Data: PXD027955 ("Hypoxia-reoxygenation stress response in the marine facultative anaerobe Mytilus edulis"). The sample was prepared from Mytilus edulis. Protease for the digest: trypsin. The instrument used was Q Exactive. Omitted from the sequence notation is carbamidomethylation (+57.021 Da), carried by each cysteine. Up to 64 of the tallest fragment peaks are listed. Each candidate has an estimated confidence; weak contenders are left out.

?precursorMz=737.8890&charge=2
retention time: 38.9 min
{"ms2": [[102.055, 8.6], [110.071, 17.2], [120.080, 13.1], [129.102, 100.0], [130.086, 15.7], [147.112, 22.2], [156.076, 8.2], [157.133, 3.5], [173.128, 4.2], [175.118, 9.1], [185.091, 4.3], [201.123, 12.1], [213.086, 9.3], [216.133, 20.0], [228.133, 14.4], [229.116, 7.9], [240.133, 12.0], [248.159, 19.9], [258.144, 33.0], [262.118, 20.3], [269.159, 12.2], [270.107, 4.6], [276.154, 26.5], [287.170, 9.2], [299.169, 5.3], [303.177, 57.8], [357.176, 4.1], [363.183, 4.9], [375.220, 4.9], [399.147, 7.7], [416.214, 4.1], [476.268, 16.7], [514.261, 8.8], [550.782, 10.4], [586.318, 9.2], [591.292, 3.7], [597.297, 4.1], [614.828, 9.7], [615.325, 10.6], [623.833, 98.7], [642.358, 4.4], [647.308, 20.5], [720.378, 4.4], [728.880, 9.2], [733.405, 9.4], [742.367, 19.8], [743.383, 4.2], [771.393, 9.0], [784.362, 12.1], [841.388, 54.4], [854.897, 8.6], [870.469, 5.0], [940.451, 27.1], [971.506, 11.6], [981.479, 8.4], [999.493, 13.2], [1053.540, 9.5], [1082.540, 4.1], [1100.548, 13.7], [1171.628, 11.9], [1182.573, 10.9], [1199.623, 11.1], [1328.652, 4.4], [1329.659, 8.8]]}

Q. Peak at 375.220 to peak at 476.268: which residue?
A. The spacing comes out at 101.048. That corresponds to threonine (T), residue mass 101.048.

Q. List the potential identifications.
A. LDLREDKETVEK
Match probability: 0.99

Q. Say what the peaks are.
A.
m/z 102.055: imm. E
m/z 129.102: y1-H2O+
m/z 130.086: y1-NH3+
m/z 147.112: y1+
m/z 201.123: a2+
m/z 229.116: b2+
m/z 258.144: y2-H2O+
m/z 276.154: y2+
m/z 375.220: y3+
m/z 416.214: y7-NH3++
m/z 476.268: y4+
m/z 514.261: int. DLRE
m/z 550.782: b9++
m/z 614.828: y10-H2O++
m/z 615.325: y10-NH3++
m/z 623.833: y10++
m/z 728.880: precursor-H2O++
m/z 733.405: y6+
m/z 742.367: b6+
m/z 870.469: b7+
m/z 971.506: a8+
m/z 981.479: b8-H2O+
m/z 999.493: b8+
m/z 1082.540: b9-H2O+
m/z 1100.548: b9+
m/z 1171.628: a10+
m/z 1182.573: b10-NH3+
m/z 1199.623: b10+
m/z 1328.652: b11+

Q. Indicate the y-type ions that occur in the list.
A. y1, y2, y3, y4, y6 and y10.

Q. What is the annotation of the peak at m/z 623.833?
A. m/z 623.833 is due to y10++, that is, the last 10 residues (LREDKETVEK), charge 2+.

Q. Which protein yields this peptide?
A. RAC1 (MEDL_20068, A0A8S3RD06), residues 117 to 128.

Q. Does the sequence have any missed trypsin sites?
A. Yes: after R4 and K7 (2 in all).